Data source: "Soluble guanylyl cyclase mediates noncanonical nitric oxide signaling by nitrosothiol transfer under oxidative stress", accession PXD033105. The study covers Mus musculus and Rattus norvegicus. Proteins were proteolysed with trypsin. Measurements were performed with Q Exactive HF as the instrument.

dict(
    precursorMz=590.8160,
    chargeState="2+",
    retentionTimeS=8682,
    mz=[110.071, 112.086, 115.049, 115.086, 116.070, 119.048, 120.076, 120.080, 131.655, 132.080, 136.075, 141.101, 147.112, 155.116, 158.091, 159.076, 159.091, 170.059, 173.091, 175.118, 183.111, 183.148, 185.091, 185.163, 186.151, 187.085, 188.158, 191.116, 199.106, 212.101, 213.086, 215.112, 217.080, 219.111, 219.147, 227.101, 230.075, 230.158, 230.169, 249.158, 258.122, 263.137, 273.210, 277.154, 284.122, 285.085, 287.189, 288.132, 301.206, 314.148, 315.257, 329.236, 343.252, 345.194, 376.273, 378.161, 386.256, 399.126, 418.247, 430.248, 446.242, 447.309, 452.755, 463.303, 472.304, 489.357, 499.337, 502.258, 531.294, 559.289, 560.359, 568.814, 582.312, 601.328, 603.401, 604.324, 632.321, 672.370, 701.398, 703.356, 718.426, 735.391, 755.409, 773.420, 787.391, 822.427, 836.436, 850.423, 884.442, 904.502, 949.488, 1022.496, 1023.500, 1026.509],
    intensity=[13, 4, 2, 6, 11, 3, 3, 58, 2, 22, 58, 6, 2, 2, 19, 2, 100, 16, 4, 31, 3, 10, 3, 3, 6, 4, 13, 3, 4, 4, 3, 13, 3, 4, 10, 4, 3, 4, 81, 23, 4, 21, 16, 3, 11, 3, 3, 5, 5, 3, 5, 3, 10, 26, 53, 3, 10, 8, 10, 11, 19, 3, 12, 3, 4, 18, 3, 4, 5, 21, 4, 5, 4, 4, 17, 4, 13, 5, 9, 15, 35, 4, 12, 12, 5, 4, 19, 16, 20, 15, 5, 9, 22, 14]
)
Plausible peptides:
1) (tmt)-DTWAFVGR (high)
Chemical formula: C52[13C]4H82N13[15N]O14
Calculated mass: 1179.6239 Da
Bond coverage: 7 of 7
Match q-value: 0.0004
Neutral mass: 1179.617 Da
Residues the ladder does not order: none
Peak identities:
112.086,R-NH3 immonium
120.080,F immonium
158.091,y1-NH3
159.091,W immonium
175.118,y1
215.112,y2-NH3
230.169,intact tag
345.194,b1
418.247,a2
446.242,b2
604.324,a3
632.321,b3
703.356,b4
735.391,y6
822.427,a5
836.436,y7
850.423,b5
949.488,b6